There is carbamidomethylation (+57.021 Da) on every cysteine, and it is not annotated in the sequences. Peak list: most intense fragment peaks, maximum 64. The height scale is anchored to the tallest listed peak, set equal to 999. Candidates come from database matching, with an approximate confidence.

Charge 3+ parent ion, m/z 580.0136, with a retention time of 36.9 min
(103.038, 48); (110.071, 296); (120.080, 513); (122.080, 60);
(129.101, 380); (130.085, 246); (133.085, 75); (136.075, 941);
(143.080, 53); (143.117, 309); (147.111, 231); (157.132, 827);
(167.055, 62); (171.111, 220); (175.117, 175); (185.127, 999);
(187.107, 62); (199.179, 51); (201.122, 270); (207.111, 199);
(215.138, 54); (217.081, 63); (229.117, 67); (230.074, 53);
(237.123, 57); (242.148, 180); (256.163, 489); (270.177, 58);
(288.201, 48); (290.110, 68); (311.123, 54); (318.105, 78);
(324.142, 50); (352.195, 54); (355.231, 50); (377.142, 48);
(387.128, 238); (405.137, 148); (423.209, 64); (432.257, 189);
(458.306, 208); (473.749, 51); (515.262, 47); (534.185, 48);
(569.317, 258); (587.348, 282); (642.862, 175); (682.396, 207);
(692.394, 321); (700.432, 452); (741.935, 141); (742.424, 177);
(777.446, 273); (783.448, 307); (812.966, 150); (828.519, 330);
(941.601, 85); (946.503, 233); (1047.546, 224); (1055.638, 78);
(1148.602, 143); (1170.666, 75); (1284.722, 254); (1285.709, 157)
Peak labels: 175.117 -> y1, 288.201 -> y2, 458.306 -> y4, 587.348 -> y5, 700.432 -> y6, 828.519 -> y7, 941.601 -> y8, 1055.638 -> y9, 1170.666 -> y10, 1284.722 -> y11, 642.862 -> y11^2+, 692.394 -> y12^2+, 741.935 -> y13^2+, 777.446 -> y14^2+, 812.966 -> y15^2+, 185.127 -> b2, 256.163 -> b3, 355.231 -> b4, 157.132 -> a2, 143.080 -> AA internal, 143.117 -> AV-28 internal, 171.111 -> AV internal, 230.074 -> ND internal, 242.148 -> AAV internal, 270.177 -> AVV internal
Shortlist: {"LAAVVNDNLKIEGILR": "very high, 99%"}
Precursor error: +2.4 ppm | Intensity explained: 49% | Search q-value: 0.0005 | From protein: ParA family protein (VC_2773, Q9KNG6) | Observed mass: 1737.019 Da | Order not fixed by the main ion series: G13-I14

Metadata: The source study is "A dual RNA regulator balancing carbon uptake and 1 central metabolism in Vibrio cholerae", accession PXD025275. Sample origin: Vibrio cholerae O1 biovar El Tor str. N16961. Recorded for this sample: material: cell lysate immunoprecipitate; genotype: wild type with SPA-tagged vcdP over-expression plasmid; treatment: anti-FLAG pull-down; medium: LB; time: mid-log phase. Digestion enzyme: trypsin. Spectra were acquired by HCD fragmentation; the instrument was Q Exactive Plus.